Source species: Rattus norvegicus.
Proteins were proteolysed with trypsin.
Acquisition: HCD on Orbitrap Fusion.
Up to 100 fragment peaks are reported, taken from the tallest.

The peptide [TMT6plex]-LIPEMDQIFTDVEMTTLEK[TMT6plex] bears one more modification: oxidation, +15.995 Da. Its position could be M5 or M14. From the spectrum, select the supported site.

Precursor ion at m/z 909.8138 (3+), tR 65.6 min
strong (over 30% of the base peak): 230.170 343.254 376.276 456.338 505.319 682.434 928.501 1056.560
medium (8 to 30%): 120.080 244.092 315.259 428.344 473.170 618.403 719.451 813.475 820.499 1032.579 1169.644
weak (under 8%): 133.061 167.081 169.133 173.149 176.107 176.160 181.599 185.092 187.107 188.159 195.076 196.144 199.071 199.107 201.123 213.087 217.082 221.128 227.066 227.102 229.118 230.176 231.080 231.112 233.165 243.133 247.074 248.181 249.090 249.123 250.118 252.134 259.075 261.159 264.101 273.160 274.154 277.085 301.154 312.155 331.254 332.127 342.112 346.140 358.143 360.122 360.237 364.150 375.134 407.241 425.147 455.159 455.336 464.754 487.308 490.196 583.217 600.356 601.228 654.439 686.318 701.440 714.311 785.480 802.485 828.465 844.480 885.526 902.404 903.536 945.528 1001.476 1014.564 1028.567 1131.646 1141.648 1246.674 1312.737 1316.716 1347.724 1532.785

A modification at M14 accounts for b5 at 813.475, b6 at 928.501 and b7 at 1056.560, whereas one at M5 does not. Modified at M14: [TMT6plex]-LIPEMDQIFTDVEM[Oxidation]TTLEK[TMT6plex].

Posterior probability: 0.99
What each peak is:
ion	m/z
immonium F	120.080
internal-TD-H2O	199.071
internal-PE-CO	199.107
internal-VE-CO	201.123
internal-TD	217.082
internal-FT-CO	221.128
internal-PE	227.102
internal-VE	229.118
cleaved tag	230.170
internal-M[Oxidation]T-H2O	231.080
internal-FT-H2O	231.112
internal-IF-CO	233.165
internal-LE	243.133
internal-DQ	244.092
internal-MD	247.074
internal-M[Oxidation]T	249.090
internal-FT	249.123
internal-EM[Oxidation]-H2O	259.075
internal-IF	261.159
internal-EM[Oxidation]	277.085
a1	315.259
b1	343.254
internal-FTD-H2O	346.140
internal-PEM	358.143
internal-FTD	364.150
internal-MDQ	375.134
y1	376.276
a2	428.344
b2	456.338
internal-PEMD	473.170
y2-H2O	487.308
y2	505.319
internal-PEMDQ	601.228
y3	618.403
a4	654.439
b4	682.434
y4-H2O	701.440
internal-PEMDQI	714.311
y4	719.451
a5	785.480
y5-H2O	802.485
b5	813.475
y5	820.499
y6-CH4SO	903.536
b6	928.501
a7	1028.567
y7-CH4SO	1032.579
b7	1056.560
y8-CH4SO	1131.646
a8	1141.648
b8	1169.644
y9-CH4SO	1246.674
b9	1316.716
y10-CH4SO	1347.724
b11	1532.785